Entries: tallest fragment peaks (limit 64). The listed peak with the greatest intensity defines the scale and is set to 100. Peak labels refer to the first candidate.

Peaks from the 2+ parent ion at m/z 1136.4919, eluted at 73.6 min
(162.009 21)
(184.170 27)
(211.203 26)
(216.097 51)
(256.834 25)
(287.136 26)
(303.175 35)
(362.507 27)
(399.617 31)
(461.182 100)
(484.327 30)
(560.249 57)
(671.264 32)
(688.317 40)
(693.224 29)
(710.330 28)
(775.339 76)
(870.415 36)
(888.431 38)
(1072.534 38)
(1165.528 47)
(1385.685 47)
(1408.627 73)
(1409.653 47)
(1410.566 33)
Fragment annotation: b3 (216.097), b4 (287.136), y4 (461.182), y5 (560.249), y6 (688.317), y7 (775.339), y8-H2O (870.415), y8 (888.431), y10 (1165.528), y13 (1408.627)
Match: TGGAYGEDLGADYNLSQVC(+57.02)D(-18.01)GK - 0.40 or something else - 0.60

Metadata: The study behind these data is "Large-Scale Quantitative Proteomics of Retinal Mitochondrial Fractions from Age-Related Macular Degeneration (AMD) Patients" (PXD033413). Organism: Homo sapiens. Protease: trypsin. Measured on Orbitrap Fusion Lumos.